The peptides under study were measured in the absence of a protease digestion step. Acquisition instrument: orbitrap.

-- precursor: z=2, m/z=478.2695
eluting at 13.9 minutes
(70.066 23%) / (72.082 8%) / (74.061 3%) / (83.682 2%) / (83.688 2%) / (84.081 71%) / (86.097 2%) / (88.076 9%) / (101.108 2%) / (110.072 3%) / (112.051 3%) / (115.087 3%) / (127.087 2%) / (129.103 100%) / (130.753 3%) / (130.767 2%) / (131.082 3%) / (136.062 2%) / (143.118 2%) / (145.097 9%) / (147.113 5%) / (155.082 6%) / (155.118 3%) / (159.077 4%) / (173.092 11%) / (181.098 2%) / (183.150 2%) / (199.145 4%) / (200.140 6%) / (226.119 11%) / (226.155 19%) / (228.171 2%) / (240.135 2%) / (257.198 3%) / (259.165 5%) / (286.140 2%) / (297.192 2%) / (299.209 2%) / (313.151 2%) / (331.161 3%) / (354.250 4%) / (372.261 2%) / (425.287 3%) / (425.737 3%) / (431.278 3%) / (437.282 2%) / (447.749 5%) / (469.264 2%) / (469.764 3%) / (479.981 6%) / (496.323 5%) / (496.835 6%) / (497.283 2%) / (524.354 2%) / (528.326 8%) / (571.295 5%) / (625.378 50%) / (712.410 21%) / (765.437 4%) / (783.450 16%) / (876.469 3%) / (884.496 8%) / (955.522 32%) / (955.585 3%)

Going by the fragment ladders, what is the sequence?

In neutral form, the 2+ precursor at m/z 478.2695 has a mass of 954.524 Da.

Here is the y series, read from the C-terminus and starting from water plus a proton (19.018):
y1 147.113: +128.095 = K
y3 431.278: +284.165 = a mass that would fit Q + R
y4 528.326: +97.048 = P
y5 625.378: +97.052 = P
y6 712.410: +87.032 = S
y7 783.450: +71.040 = A
y8 884.496: +101.046 = T
From the final y ion to the whole peptide (MH+): 71.04 = A

For the b series, read from the N-terminus and start from a proton (1.007):
b2 173.092: +172.085 = a mass that would fit A + T
b4 331.161: +158.069 = a mass that would fit A + S, or G + T

That gives ATASPP[gap 284.165]K; these steps do not settle the rest.

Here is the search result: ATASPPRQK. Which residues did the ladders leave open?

RQ weighs 284.160, for the gap of 284.165.
The whole peptide comes to 954.525 Da, against 954.524 measured.

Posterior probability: 99%
Labelled peaks:
- y1-H2O, 129.103
- imm. K-NH3, 84.081
- y5, 625.378
- imm. P, 70.066
- y6, 712.410
- y7, 783.450
- b3-H2O, 226.119
- b2, 173.092
- a2, 145.097
- y4, 528.326
- y8, 884.496
- b2-H2O, 155.082
- y1, 147.113
- y7-H2O, 765.437
- imm. T, 74.061
- b4, 331.161
- y3, 431.278
- prec-H2O^2, 469.264
- b4-H2O, 313.151
- imm. K, 101.108